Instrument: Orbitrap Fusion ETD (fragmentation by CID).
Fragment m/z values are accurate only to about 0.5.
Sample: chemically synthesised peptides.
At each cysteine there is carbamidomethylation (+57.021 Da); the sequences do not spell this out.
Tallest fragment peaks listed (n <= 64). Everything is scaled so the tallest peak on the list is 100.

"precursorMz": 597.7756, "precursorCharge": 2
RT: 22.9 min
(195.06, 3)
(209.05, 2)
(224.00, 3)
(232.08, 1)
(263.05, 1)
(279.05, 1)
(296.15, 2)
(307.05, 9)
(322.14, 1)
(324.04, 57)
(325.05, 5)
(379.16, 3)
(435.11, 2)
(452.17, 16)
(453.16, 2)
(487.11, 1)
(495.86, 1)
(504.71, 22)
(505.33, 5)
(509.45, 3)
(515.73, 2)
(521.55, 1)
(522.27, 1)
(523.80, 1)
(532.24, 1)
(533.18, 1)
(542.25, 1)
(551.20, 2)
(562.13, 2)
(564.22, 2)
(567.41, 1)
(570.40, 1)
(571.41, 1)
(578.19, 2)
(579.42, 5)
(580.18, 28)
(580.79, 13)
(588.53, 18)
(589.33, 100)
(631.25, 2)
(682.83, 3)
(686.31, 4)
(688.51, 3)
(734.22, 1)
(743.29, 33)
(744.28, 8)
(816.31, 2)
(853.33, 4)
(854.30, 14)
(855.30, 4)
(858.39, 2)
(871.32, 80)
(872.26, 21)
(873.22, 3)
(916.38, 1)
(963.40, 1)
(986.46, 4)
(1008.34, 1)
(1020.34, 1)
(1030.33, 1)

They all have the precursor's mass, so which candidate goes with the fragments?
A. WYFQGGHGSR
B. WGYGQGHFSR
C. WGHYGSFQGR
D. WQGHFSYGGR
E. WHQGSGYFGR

Which one? E, WHQGSGYFGR.

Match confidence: 99%
What each peak is: 296.15: a2; 307.05: b2-NH3; 324.04: b2; 379.16: y3; 435.11: b3-NH3; 452.17: b3; 453.16: b3 isotope; 504.71: y9^2; 588.53: p-H2O^2; 686.31: y6; 743.29: y7; 744.28: y7 isotope; 816.31: b7; 853.33: y8-H2O; 854.30: y8-NH3; 855.30: y8-NH3 isotope; 871.32: y8; 872.26: y8 isotope